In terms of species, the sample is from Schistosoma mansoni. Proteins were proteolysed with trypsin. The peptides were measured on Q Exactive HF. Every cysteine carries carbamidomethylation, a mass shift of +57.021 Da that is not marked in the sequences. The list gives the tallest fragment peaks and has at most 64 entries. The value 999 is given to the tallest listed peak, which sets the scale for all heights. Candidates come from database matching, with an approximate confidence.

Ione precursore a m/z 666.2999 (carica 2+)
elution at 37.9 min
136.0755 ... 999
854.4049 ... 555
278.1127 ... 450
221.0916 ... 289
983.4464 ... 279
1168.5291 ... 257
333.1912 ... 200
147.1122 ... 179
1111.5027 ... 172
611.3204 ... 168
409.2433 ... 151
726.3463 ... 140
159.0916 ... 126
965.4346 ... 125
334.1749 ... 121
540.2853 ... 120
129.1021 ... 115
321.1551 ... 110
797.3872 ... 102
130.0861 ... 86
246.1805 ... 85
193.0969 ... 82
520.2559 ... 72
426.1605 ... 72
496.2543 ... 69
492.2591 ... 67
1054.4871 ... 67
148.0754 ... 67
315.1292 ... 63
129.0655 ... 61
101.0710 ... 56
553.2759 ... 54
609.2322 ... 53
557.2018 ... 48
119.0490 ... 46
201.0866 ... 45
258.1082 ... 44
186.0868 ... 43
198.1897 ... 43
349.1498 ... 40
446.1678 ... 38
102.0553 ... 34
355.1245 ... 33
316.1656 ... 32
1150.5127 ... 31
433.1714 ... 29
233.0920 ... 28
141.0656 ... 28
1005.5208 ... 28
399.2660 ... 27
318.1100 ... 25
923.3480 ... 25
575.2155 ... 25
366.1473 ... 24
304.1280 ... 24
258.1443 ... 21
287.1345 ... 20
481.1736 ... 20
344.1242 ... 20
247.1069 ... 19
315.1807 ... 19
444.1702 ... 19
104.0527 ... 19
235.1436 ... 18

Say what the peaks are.
y1 +K 147.1122, y2 +V 246.1805, y3 +Y 409.2433, y4 +M 540.2853, y5 +A 611.3204, y6 +D 726.3463, y7 +A 797.3872, y8 +G 854.4049, y9 +E 983.4464, y10 +A 1054.4871, y11 +G 1111.5027, y12 +G 1168.5291, b2 +YG 221.0916, b3 +G 278.1127, b4 +A 349.1498, b10 923.3480, y1-H2O 129.1021, y1-NH3 130.0861, y9-H2O 965.4346, y12-H2O 1150.5127, a2 193.0969, a4 321.1551, internal GA-CO 101.0710, internal GA 129.0655, internal GGA 186.0868, internal AE 201.0866, internal GAE 258.1082, internal GGAE 315.1292, internal DAM 318.1100, internal AMY 366.1473, internal DAMY 481.1736, immonium E 102.0553, immonium M 104.0527, immonium Y 136.0755

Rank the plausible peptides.
YGGAEGADAMYVK
Conf.: high, 99%

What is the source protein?
Elongin-C (G4VL25), residues 14 to 26.

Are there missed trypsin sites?
None.

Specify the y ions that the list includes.
y1, y2, y3, y4, y5, y6, y7, y8, y9, y10, y11 and y12.